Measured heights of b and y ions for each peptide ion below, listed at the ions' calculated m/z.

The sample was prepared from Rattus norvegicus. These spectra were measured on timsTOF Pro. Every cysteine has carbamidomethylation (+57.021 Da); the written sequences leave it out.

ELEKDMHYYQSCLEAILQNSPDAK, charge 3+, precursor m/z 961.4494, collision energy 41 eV
430.230 100 y4
517.262 46 y5
615.298 50 b5
759.363 39 y7
792.827 66 b12++
872.447 55 y8
913.890 33 b14++
949.408 57 b15++
1000.475 61 y17++
1005.950 68 b16++
1056.568 45 y10
1062.492 70 b17++
1069.005 72 y18++
1126.522 34 b18++
1183.543 51 b19++
1185.611 9 y11

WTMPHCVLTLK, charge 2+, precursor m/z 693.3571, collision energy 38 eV
361.245 65 y3
474.329 61 y4
573.397 38 y5
733.428 57 y6
813.317 50 b6
870.487 54 y7
912.385 38 b7
967.539 100 y8
1098.580 61 y9
1126.517 44 b9
1199.628 48 y10

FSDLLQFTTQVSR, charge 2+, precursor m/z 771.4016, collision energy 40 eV
350.135 34 b3
361.219 59 y3
463.219 19 b4
489.278 59 y4
576.303 45 b5
590.326 54 y5
691.373 100 y6
704.361 48 b6
838.442 62 y7
851.430 22 b7
966.500 80 y8
1053.525 30 b9
1079.584 69 y9
1192.668 28 y10

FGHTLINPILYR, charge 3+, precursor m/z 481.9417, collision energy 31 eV
331.205 51 y5++
338.182 58 y2
342.156 37 b3
443.204 23 b4
451.266 85 y3
556.288 100 b5
564.350 68 y4
661.403 76 y5
669.372 55 b6
783.415 43 b7

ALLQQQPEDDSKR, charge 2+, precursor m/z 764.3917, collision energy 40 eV
298.213 37 b3
390.246 44 y3
426.271 49 b4
505.273 31 y4
554.330 54 b5
620.300 25 y5
682.388 63 b6
846.395 100 y7
974.454 39 y8
1102.512 52 y9
1138.537 40 b10
1230.571 25 y10
1343.655 7 y11